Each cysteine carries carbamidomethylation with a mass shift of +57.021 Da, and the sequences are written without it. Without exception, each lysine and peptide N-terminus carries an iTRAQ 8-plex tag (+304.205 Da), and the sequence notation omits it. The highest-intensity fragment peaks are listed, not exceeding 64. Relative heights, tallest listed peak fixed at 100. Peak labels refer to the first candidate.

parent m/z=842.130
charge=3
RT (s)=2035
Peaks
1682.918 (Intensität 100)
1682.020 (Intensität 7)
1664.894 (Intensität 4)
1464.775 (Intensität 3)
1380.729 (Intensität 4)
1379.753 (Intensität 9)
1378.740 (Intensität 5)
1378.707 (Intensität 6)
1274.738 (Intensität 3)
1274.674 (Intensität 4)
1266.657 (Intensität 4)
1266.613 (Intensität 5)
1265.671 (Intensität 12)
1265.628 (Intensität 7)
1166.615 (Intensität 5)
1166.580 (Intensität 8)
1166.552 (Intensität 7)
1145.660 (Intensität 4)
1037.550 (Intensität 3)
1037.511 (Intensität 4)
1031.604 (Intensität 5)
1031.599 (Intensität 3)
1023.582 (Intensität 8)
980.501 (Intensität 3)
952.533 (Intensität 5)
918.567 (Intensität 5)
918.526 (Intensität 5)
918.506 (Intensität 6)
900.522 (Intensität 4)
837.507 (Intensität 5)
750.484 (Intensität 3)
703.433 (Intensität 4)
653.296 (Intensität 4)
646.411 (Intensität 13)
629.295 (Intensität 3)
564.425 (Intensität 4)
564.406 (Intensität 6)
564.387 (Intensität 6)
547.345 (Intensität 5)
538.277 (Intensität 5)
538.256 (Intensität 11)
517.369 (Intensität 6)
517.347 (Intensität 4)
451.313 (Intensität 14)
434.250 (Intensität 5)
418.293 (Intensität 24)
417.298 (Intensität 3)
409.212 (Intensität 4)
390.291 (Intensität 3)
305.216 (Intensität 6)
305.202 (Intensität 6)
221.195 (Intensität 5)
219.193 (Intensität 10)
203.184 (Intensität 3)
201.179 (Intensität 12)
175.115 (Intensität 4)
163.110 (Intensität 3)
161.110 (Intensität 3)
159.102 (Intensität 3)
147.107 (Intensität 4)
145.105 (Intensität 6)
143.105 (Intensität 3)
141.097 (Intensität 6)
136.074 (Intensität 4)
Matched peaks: 451.313 = y_1 +K, 564.406 = y_2 +I, 750.484 = y_3 +W, 837.507 = y_4 +S, 952.533 = y_5 +N[Deamidated], 1023.582 = y_6 +A, 434.250 = b_1 +E, 547.345 = b_2 +L, 646.411 = b_3 +V, 703.433 = b_4 +G, 918.526 = b_6 +SQ, 1031.604 = b_7 +I, 1274.674 = b_10 +AGD, 1037.550 = y_17-17^2, 900.522 = b_6-18, 305.216 = tag ion
Best hit: ELVGSQIAGDQVAN[Deamidated]SWIK
How sure: confident, 98%
Molecular formula: C98[13C]14H182N28[15N]2O35 | Intensity explained: 21% | Cleavages seen: 13 of 17 | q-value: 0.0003 | Precursor neutral mass: 2523.368 Da | Order taken from the database: S5-Q6, A8-D10, Q11-V12

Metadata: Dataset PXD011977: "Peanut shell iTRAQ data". Origin (species): Arachis hypogaea. The sample: run type: fraction series; material: shell; extract: high-pH reversed-phase peptide fraction; itraq channels: mixed treatment conditions. The digestion used trypsin. What were the spectra measured on? TripleTOF 5600.